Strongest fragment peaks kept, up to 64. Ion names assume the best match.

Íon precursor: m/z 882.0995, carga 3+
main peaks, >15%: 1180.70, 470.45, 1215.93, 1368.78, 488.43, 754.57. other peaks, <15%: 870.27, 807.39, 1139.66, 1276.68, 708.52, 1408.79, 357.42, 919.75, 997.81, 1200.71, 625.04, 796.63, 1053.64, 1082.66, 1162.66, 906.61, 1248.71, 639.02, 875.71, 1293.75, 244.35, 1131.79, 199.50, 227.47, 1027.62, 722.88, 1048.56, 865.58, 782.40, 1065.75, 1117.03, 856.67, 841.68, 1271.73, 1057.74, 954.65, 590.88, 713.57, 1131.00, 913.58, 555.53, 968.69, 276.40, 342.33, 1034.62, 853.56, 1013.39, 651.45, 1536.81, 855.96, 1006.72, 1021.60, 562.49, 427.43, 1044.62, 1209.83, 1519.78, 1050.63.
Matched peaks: y2 at 276.40; y4 at 488.43; y5 at 651.45; y6 at 708.52; y8 at 906.61; y9 at 1053.64; y10 at 1200.71; y11 at 1271.73; y12 at 1368.78; y18(2+) at 1048.56; y19(2+) at 1117.03; y20(2+) at 1180.70; y21(2+) at 1209.83; b8 at 954.65; b9 at 1082.66; b10 at 1139.66; b11 at 1276.68; b11(2+) at 639.02; b13(2+) at 722.88; b14(2+) at 796.63; b15(2+) at 870.27; b16(2+) at 919.75; b18(2+) at 997.81
Best match: LLGQHFEEQGHPAFFVVGYPDEK, probability 99%
Precursor error: +0.3 ppm
Share of listed intensity explained: 52%
Bond coverage: 17 of 22
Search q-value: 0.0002
Measured neutral mass: 2643.277 Da
Residues the ladder does not order: F6-E8, P20-D21, E22-K23

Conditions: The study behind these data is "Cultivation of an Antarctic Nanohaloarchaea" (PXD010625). Conditions of this sample: run type: fraction series; organism: Candidatus Nanohaloarchaeum antarcticus with Halorubrum lacusprofundi (enrichment co-culture); material: cells (whole cell protein extract); extract: SDS-PAGE gel slice, in-gel trypsin digest; fraction: gel slice 52-95 kDa. The proteins had been digested by trypsin. The data come from Orbitrap Fusion Lumos. Fragments were measured at unit resolution, so match them within 0.5 m/z.